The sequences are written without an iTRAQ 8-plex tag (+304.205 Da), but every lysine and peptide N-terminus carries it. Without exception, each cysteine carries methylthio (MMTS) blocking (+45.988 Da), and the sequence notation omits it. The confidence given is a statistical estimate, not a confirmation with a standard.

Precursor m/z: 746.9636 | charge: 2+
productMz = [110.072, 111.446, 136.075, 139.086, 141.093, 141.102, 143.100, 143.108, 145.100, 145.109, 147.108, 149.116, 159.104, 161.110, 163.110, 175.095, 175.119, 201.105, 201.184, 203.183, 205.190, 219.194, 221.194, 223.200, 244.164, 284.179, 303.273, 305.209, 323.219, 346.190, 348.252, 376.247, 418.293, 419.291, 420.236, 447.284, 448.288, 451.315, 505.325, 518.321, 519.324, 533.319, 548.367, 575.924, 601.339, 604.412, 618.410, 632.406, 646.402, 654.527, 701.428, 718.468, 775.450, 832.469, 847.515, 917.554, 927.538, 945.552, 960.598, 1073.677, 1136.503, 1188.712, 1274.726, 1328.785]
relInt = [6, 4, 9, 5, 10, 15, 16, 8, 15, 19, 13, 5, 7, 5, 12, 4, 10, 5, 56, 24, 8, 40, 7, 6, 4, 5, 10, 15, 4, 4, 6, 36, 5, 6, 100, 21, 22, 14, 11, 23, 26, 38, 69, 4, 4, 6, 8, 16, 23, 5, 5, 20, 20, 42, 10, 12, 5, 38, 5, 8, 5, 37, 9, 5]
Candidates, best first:
* DLIEGLPK: 98%
Calculated mass: 1491.9122 Da; Mass error: +0.3 ppm; Matched intensity: 43%; Bonds covered: 7 of 7; Precursor neutral mass: 1491.913 Da; Residues whose order the peaks leave open: none
Fragment matches: {"420.236": "b1+", "548.367": "y2+", "832.469": "b5+", "533.319": "b2+", "945.552": "b6+", "646.402": "b3+", "775.450": "b4+", "718.468": "y4+", "305.209": "tag ion", "451.315": "y1+", "917.554": "a6+", "505.325": "a2+", "847.515": "y5+", "1073.677": "y7+", "618.410": "a3+", "927.538": "b6-H2O+", "960.598": "y6+"}

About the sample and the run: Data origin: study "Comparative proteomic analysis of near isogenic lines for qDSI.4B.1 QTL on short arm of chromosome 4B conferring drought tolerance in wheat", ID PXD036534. This one is from Triticum aestivum. The sample was digested using trypsin. MS used: Q Exactive HF.